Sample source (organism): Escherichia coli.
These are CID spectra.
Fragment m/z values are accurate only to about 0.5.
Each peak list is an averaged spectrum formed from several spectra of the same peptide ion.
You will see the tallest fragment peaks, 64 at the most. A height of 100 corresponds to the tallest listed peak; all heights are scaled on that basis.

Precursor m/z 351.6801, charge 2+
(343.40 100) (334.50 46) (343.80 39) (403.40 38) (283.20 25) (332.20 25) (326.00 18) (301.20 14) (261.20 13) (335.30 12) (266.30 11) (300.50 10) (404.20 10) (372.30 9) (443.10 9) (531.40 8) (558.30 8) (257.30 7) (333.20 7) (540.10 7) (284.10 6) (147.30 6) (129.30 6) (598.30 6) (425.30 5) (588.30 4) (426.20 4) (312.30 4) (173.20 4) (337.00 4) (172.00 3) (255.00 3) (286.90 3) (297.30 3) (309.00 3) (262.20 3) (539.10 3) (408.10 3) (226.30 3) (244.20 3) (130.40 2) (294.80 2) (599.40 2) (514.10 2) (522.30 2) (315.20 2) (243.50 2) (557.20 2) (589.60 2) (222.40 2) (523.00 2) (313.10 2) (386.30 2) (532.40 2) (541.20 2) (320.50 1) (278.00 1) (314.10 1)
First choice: NGQAANK
Assignment confidence: confident, 99%
Other possibilities: -
Mods: none
Backbone bonds with an ion: 5 of 6
Protein's organism: Escherichia coli
Interpreted peaks:
129.30 y1-H2O
147.30 y1
244.20 y2-NH3
261.20 y2
266.30 y5++
283.20 b3-NH3
300.50 b3
332.20 y3
403.40 y4
404.20 y4 iso1
425.30 b5-NH3
531.40 y5
532.40 y5 iso1